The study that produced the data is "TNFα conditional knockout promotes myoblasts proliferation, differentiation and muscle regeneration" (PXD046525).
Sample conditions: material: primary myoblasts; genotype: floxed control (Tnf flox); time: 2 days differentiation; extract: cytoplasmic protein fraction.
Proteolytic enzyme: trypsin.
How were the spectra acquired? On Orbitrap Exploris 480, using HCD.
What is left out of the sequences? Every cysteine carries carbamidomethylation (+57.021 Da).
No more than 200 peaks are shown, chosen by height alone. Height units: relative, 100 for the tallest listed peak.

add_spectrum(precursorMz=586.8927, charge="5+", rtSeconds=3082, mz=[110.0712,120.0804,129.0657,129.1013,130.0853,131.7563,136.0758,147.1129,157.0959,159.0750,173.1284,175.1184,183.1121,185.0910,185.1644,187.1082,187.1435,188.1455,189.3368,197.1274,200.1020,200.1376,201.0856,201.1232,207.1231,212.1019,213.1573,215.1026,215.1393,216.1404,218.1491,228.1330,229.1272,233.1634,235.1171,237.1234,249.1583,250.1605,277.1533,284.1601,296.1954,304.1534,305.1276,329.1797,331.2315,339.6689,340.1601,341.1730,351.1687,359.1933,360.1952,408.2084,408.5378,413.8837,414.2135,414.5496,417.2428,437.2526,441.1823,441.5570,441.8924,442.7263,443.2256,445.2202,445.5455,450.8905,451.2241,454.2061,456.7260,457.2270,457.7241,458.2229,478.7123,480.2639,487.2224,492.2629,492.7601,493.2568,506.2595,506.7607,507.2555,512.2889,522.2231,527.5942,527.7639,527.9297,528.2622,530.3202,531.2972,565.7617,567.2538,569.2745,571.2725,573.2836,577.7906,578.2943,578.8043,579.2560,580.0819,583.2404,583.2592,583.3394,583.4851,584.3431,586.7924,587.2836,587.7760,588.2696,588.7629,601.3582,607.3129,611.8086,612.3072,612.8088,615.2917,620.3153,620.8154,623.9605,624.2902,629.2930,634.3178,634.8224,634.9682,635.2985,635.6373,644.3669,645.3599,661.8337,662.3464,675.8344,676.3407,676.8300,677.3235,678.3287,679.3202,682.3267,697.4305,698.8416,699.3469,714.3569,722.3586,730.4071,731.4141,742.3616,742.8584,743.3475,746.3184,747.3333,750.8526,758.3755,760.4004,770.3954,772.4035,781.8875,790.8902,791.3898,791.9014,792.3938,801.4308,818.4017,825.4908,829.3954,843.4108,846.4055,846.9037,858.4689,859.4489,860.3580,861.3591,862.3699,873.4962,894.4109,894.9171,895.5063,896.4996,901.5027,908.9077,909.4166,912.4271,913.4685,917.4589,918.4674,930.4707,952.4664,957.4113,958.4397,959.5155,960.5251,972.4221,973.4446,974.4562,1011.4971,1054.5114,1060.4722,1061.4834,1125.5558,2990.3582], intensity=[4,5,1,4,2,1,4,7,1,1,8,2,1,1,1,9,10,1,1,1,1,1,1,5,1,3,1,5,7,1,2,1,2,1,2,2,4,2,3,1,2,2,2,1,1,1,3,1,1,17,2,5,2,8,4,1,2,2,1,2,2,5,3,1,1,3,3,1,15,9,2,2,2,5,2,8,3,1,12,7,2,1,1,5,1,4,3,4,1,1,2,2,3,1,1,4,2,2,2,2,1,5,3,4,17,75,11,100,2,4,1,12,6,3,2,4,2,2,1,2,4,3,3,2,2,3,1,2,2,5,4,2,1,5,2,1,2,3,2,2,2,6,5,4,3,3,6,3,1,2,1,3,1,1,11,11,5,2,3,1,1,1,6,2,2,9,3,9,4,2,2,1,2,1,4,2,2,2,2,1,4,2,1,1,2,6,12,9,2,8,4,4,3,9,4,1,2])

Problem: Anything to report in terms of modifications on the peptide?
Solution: Modifications to report: none.

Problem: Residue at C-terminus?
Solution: The residue is lysine (K).

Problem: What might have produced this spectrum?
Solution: RPESHAPHVPNQPSEAAAHFYFELAK
P(correct): 0.99

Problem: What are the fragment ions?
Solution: immonium H = 110.0712, immonium F = 120.0804, y1-H2O+ = 129.1013, y1-NH3+ = 130.0853, immonium Y = 136.0758, y1+ = 147.1129, y2-H2O+ = 200.1376, y2-NH3+ = 201.1232, y2+ = 218.1491, b5++ = 304.1534, y3+ = 331.2315, b6++ = 339.6689, internal PNQ = 340.1601, b11+++ = 408.2084, b12+++ = 450.8905, b12+++ isotope = 451.2241, b8++ = 456.7260, b8++ isotope = 457.2270, b8++ 2nd isotope = 457.7241, b8++ 3rd isotope = 458.2229, b9++ = 506.2595, b9++ isotope = 506.7607, y14+++ = 527.5942, y8++ = 527.7639, y14+++ isotope = 527.9297, y14+++ 2nd isotope = 528.2622, prec-NH3^5 = 583.4851, b11++ = 611.8086, b11++ isotope = 612.3072, b11++ 2nd isotope = 612.8088, y11++ = 634.3178, y11++ isotope = 634.8224, b12++ = 675.8344, b12++ isotope = 676.3407, b6+ = 678.3287, y12++ = 698.8416, y12++ isotope = 699.3469, y13++ = 742.3616, y13++ isotope = 742.8584, y6+ = 770.3954, y14-H2O++ = 781.8875, y14++ = 790.8902, y14++ isotope = 791.3898, y15-NH3++ = 846.4055, y15-NH3++ isotope = 846.9037, b17-H2O++ = 894.4109, b17-H2O++ isotope = 894.9171, b8+ = 912.4271, y7+ = 917.4589, y7+ isotope = 918.4674, b9+ = 1011.4971, y8+ = 1054.5114, y9+ = 1125.5558
Probably mixed in: DVTGAEALLER (2+, m/z 587.31): y1+ = 175.1184, b2+ = 215.1026, y3+ = 417.2428, y6+ = 730.4071, y8+ = 858.4689, y9+ = 959.5155